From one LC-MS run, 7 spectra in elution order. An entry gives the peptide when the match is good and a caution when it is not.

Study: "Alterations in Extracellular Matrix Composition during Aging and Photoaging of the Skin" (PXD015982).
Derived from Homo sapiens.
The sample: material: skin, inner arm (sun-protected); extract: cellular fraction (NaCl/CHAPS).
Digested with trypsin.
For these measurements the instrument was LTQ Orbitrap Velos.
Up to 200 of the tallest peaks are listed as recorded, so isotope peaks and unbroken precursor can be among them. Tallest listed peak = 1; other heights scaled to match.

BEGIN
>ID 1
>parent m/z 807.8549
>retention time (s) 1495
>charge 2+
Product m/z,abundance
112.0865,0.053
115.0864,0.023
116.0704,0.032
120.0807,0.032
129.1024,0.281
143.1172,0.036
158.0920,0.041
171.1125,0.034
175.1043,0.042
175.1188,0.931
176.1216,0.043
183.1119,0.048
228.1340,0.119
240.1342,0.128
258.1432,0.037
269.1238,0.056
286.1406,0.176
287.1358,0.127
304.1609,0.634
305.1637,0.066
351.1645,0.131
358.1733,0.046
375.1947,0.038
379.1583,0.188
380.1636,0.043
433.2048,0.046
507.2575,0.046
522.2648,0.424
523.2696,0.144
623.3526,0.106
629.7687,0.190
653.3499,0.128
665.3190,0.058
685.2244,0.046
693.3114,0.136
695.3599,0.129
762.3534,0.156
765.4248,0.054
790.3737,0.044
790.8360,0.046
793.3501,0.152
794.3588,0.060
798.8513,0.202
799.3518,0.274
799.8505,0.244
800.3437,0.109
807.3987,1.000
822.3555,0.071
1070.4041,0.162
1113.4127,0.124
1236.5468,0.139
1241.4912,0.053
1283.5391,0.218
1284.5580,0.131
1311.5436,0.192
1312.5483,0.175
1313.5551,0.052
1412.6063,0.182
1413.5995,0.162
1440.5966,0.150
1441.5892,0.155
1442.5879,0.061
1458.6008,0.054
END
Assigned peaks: y1 175.12; y2 304.16; precursor-NH3++ 799.35; precursor-NH3++ isotope 799.85; precursor-H2O++ 798.85; b12 1311.54; b4 379.16; b12 isotope 1312.55; b13 isotope 1441.59; y6 793.35; b13 1440.60; y10 1236.55; b7 693.31; a4 351.16; y2-NH3 287.14; b3 228.13; b8 822.36; y2 isotope 305.16; b13 2nd isotope 1442.59; a8 794.36; a7 665.32; imm(R-NH3) 112.09; b12 2nd isotope 1313.56; y3 433.20; b5 507.26; y1 isotope 176.12; b4 isotope 380.16; y1-NH3 158.09; internal AV-CO 143.12; internal AV 171.11
Possible peptides:
1) GAVEKGEELSC(cam)EER with a sodium ion in place of a proton (+21.982 Da); the site is not settled | good, 90%
Observed mass: 1613.695 Da

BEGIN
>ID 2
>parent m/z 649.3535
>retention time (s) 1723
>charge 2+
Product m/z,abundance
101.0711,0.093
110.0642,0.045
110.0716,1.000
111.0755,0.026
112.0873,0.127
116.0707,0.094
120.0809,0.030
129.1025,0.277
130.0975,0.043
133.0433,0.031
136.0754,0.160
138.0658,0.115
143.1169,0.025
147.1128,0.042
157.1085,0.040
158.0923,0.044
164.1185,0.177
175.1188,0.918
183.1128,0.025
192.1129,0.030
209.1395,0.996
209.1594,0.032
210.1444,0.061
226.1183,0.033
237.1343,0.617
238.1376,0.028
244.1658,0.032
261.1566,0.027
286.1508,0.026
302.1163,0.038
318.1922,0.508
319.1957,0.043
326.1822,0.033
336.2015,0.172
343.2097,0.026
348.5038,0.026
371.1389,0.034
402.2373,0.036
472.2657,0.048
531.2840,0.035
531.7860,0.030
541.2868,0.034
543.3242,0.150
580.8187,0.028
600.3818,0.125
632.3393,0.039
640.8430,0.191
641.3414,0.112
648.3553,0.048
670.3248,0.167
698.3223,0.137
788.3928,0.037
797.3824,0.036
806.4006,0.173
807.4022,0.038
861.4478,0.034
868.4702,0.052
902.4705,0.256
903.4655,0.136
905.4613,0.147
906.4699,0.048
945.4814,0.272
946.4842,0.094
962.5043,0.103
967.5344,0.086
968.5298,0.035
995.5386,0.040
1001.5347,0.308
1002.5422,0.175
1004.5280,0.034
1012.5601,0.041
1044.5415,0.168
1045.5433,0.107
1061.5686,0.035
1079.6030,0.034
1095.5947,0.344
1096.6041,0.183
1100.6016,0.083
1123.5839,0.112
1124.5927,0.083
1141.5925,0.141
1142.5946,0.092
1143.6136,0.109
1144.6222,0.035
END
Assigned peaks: imm(H) 110.07; a2 209.14; y1 175.12; b2 237.13; b3-H2O 318.19; a10 1095.59; y8-NH3 945.48; precursor-NH3++ 640.84; a10 isotope 1096.60; b3 336.20; y9-NH3 1044.54; a6 670.32; b6 698.32; imm(R-NH3) 112.09; y5 600.38; precursor-NH3++ isotope 641.34; b10 1123.58; y10-NH3 1143.61; y9-NH3 isotope 1045.54; y8 962.50; y8-NH3 isotope 946.48; imm(Q) 101.07; b10 isotope 1124.59; a2 isotope 210.14; y1-NH3 158.09; b3-H2O isotope 319.20; y1-H2O 157.11; b7 797.38; y10-NH3 isotope 1144.62; y9 1061.57; y9++ 531.28; y9++ isotope 531.79; y10++ 580.82; b2 isotope 238.14; y2-NH3 286.15; imm(H) isotope 111.08
Possible peptides:
1) HVVPNEVVVQR with a sodium ion in place of a proton (+21.982 Da) (unlocalised) | good, 90%
Observed mass: 1296.692 Da

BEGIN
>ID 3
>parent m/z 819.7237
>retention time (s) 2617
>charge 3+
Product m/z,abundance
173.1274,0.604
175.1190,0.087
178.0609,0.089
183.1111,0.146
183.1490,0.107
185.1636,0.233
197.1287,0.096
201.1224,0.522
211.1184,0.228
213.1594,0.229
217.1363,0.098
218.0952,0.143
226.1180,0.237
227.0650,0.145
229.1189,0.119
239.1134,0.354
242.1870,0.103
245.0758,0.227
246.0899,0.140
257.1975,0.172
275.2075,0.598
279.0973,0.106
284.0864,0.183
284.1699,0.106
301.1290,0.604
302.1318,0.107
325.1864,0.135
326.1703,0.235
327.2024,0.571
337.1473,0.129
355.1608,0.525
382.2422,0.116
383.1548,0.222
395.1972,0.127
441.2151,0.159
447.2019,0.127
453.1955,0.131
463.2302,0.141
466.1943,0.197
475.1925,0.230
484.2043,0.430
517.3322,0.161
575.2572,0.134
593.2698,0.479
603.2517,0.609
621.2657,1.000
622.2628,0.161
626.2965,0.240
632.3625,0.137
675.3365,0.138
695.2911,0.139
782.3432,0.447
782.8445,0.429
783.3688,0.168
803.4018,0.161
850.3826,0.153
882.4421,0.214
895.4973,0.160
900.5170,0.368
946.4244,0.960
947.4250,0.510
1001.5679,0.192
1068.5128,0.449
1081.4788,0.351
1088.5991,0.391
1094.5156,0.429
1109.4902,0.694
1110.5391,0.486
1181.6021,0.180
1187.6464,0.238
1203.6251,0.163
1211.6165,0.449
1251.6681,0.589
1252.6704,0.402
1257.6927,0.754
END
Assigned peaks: b6 621.27; b9 946.42; b10 1109.49; b6-H2O 603.25; y2 275.21; a4 355.16; b9 isotope 947.43; a6 593.27; y10 1211.62; b14++ 782.34; b5 484.20; b14++ isotope 782.84; internal PIDYH 626.30; internal PID 326.17; b4 383.15; b5-H2O 466.19; b3 284.09; y2-H2O 257.20; y4 517.33; b2 227.07; internal HPID 463.23; y5 632.36
Possible peptides:
1) EN(-nh3)GVTHPIDYHTTDYVDEIKK | fair, 70%
Observed mass: 2456.149 Da

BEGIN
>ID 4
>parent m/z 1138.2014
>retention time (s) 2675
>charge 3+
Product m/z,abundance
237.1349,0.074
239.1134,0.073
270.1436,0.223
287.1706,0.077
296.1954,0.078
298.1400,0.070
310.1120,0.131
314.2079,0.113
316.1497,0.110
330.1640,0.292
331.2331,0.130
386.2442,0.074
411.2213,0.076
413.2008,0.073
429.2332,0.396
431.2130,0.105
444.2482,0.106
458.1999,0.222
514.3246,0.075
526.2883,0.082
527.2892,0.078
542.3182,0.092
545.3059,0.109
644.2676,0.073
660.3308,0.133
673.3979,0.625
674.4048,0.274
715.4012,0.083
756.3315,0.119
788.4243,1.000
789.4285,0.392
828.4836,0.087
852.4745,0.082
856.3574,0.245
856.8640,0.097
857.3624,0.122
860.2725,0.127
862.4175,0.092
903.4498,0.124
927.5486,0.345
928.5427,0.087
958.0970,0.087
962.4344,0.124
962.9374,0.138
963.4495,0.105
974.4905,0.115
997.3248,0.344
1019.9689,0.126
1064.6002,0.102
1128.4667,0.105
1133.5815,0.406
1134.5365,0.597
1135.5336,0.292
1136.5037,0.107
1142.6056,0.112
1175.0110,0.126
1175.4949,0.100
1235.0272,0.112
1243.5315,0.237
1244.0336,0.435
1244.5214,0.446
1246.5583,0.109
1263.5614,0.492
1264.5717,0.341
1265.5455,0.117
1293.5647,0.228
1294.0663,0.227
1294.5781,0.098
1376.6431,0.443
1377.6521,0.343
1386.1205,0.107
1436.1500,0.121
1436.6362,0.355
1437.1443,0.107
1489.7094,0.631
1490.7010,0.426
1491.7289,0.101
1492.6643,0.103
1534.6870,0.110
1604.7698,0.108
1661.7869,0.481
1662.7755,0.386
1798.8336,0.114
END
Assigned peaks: y7 788.42; y13 1489.71; y6 673.40; y11 1263.56; y15 1661.79; y12 1376.64; y21++ isotope 1244.03; y13 isotope 1490.70; b4 429.23; y7 isotope 789.43; b8 927.55; y12 isotope 1377.65; y11 isotope 1264.57; internal TDL 330.16; y6 isotope 674.40; y21++ 1243.53; internal ADDR 458.20; b16++ isotope 962.94; internal HGD 310.11; y3 331.23; y20++ 1175.01; y8 903.45; b16++ 962.43; y24++ 1436.15; y9 974.49; y16 1798.83; b3 314.21; y21-NH3++ 1235.03; internal VTD 316.15; y14 1604.77; internal TDLT 431.21; y25++ 1492.66; b9 1064.60; b5 542.32; b7 828.48; b3-H2O 296.20; internal TK(cam) 287.17; b4-H2O 411.22; a5 514.32; internal VH 237.13; internal HT 239.11; internal VTD-H2O 298.14
Possible peptides:
1) LVTDLTK(cam)VHTEC(cam)C(cam)HGDLLEC(cam)ADDRADLAK | fair, 70%
Observed mass: 3411.582 Da

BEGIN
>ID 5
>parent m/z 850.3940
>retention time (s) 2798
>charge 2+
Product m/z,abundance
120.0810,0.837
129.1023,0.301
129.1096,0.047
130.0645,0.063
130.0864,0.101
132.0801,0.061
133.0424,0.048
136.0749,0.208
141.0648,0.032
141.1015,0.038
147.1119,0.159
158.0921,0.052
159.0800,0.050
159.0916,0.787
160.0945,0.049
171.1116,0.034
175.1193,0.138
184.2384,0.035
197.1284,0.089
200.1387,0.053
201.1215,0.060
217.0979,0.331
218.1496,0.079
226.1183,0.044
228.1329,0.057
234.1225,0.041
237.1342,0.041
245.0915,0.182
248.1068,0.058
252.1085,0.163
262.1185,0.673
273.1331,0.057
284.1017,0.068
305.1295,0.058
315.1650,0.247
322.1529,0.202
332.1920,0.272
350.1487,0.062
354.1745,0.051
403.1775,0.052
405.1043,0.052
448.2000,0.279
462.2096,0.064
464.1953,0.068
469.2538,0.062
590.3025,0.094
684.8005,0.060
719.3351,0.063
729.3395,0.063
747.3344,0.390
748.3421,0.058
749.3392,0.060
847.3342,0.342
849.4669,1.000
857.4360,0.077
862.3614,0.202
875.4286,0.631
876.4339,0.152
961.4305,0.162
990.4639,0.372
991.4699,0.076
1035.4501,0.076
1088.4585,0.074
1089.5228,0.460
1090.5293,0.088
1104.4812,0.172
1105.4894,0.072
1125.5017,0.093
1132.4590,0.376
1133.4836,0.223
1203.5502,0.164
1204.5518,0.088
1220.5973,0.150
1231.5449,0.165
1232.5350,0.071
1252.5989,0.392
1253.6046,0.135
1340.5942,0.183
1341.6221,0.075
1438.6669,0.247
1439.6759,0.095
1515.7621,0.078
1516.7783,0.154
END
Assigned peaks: imm(F) 120.08; imm(W) 159.09; b2 262.12; y8 875.43; y10 1089.52; y11 1252.60; b9 1132.46; y9 990.46; y1-H2O 129.10; b3 448.20; y3 332.19; y12 1438.67; y3-NH3 315.17; imm(Y) 136.07; internal WY-CO 322.15; b2-NH3 245.09; b10 1231.54; internal HN 252.11; y1 147.11; y8 isotope 876.43; y11 isotope 1253.60; y1-NH3 130.09; y12 isotope 1439.68; y10 isotope 1090.53; y2 218.15; y8-H2O 857.44; y9 isotope 991.47; internal NWY 464.20; y6 719.34; internal WY 350.15; y4 469.25; b11++ 684.80; y2-NH3 201.12; y2-H2O 200.14; imm(W) isotope 160.09; a2 234.12; internal VH 237.13
Possible peptides:
1) FNWYVDGVEVHNAK plus a sodium ion in place of a proton (+21.982 Da), site not determined | good, 90%
Observed mass: 1698.773 Da

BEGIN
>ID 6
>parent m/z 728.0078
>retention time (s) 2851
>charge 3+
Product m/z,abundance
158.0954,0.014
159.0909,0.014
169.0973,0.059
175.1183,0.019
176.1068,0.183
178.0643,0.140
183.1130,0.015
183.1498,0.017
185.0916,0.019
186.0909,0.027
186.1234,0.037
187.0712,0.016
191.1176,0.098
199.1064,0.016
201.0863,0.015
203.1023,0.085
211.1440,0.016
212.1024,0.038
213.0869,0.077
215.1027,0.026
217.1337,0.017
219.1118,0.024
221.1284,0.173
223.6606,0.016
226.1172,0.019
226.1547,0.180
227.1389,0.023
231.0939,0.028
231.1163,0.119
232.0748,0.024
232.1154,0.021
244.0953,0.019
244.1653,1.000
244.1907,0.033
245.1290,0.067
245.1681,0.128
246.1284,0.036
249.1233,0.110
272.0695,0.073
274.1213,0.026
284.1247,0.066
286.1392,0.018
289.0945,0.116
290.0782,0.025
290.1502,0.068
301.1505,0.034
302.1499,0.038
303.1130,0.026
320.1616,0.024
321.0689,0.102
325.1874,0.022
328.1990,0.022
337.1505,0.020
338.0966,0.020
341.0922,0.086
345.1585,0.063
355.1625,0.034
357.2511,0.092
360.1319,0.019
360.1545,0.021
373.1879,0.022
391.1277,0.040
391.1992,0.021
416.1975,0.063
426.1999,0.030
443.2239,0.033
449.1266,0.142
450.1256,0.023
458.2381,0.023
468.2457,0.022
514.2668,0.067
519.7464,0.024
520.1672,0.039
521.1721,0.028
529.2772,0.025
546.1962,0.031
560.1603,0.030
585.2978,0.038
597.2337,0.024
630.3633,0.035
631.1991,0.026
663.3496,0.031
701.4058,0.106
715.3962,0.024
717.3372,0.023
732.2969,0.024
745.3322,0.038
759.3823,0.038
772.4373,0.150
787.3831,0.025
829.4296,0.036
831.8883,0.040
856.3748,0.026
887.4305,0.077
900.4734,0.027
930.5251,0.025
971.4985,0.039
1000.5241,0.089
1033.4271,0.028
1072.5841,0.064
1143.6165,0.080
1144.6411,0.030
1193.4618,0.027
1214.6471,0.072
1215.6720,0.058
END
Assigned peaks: y2 244.17; y2-H2O 226.15; y7 772.44; internal C(cam)C(cam)Q 449.13; y2 isotope 245.17; y6 701.41; y3 357.25; y10 1143.62; y11 1214.65; b3 290.15; y9 1072.58; internal AC(cam)L 345.16; internal AAC(cam)L 416.20; y14++ 831.89; internal TEC(cam) 391.13; internal C(cam)C(cam)QA 520.17; internal AFT-H2O 302.15; y5 630.36; internal AADK(cam) 443.22; y12-NH3++ 663.35; internal C(cam)C(cam)QA isotope 521.17; internal AAC(cam) 303.11; b13-H2O++ 732.30; internal AFT 320.16; y2-NH3 227.14; internal C(cam)C(cam)Q isotope 450.13; internal K(cam)AA 328.20; b4-H2O 373.19; b4 391.20; internal C(cam)QA 360.13
Possible peptides:
1) AAFTEC(cam)C(cam)QAADK(cam)AAC(cam)LLPK | fair, 75%
Observed mass: 2181.002 Da

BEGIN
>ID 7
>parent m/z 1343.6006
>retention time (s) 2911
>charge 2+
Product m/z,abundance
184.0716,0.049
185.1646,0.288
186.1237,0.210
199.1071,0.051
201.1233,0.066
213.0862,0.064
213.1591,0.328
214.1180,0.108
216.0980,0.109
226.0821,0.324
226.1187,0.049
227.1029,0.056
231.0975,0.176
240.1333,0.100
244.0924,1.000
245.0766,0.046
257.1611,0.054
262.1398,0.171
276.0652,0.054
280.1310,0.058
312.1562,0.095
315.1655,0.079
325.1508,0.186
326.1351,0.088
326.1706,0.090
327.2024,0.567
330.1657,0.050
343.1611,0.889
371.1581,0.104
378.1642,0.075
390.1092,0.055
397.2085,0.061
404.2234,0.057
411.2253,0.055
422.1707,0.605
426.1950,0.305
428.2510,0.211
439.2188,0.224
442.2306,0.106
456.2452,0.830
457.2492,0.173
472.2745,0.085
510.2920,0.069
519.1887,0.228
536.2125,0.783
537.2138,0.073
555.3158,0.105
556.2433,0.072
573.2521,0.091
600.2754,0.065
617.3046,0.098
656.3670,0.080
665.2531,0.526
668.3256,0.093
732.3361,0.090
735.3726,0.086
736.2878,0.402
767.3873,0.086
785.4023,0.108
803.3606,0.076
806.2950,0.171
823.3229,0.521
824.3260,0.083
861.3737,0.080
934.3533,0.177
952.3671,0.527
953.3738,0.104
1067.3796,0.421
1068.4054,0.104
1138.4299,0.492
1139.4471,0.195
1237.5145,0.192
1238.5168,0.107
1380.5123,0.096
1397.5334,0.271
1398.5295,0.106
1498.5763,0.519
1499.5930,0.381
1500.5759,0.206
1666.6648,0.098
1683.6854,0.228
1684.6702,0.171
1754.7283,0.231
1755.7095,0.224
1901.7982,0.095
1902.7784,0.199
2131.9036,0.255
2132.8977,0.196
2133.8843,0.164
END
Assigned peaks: internal NE 244.09; internal VNE 343.16; b4 456.25; y4 536.21; y3 422.17; b3 327.20; y8 952.37; y5 665.25; y7 823.32; y13 1498.58; y10 1138.43; y6 736.29; b2 213.16; internal NE-H2O 226.08; a2 185.16; y12 1397.53; y18 2131.90; y15 1754.73; y4-NH3 519.19; y14 1683.69; b4-NH3 439.22; a4 428.25; internal VN-CO 186.12; y18 isotope 2132.90; internal VNE-H2O 325.15; y8-H2O 934.35; internal TE 231.10; b4 isotope 457.25; y7-NH3 806.30; y2 262.14; y18 2nd isotope 2133.88; internal NE-CO 216.10; internal VN 214.12; b7 785.40; y12 isotope 1398.53; internal VNEV 442.23; b5 555.32; y8 isotope 953.37; y14-NH3 1666.66; y12-NH3 1380.51; y16 1901.80; internal EVT-H2O 312.16; b7-H2O 767.39; y7 isotope 824.33; b6 656.37; internal TEF 378.16; y4 isotope 537.21; internal VT 201.12; internal TE-H2O 213.09; internal NC(cam)D 390.11; internal C(cam)D 276.07; internal AK(cam) 257.16; internal EVT 330.17; internal DE 245.08
Possible peptides:
1) LVNEVTEFAK(cam)TC(cam)VADESAENC(cam)DK | good, 90%
Elemental formula: C110H176N30O44S2; Intensity explained: 76%; Bonds covered: 18 of 22; Observed mass: 2685.187 Da